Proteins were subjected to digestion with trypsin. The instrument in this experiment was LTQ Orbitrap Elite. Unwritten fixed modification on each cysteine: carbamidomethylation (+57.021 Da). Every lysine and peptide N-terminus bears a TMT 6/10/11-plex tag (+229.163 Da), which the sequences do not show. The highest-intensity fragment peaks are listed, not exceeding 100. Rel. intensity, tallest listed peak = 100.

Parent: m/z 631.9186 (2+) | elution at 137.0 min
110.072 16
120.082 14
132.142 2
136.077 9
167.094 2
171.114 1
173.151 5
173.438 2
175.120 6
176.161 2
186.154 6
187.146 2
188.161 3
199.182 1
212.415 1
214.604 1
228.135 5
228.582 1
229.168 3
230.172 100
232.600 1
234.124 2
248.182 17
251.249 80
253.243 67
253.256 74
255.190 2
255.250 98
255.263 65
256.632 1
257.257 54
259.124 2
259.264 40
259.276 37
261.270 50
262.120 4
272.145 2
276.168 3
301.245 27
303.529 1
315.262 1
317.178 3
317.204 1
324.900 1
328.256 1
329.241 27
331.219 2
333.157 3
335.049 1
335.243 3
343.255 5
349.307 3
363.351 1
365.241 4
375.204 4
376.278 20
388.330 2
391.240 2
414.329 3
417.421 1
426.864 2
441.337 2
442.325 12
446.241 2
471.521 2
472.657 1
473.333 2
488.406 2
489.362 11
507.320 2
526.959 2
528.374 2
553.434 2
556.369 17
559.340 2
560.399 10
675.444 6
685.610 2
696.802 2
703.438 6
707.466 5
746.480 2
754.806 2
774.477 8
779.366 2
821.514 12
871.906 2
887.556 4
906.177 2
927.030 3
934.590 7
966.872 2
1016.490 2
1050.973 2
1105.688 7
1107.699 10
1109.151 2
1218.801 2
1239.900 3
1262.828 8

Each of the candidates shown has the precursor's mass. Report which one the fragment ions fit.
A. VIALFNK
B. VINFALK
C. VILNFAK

Selected: B, VINFALK. b and y ion matches: 6 for A, 12 for B and 6 for C.

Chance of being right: 0.99
Assignments: 376.28 [y1 +K]; 489.36 [y2 +L]; 560.40 [y3 +A]; 707.47 [y4 +F]; 821.51 [y5 +N]; 934.59 [y6 +I]; 329.24 [b1 +V]; 442.33 [b2 +I]; 556.37 [b3 +N]; 703.44 [b4 +F]; 774.48 [b5 +A]; 887.56 [b6 +L]; 301.25 [a1]; 414.33 [a2]; 528.37 [a3]; 675.44 [a4]; 746.48 [a5]; 1262.83 [precursor]; 120.08 [imm(F)]; 230.17 [cleaved tag]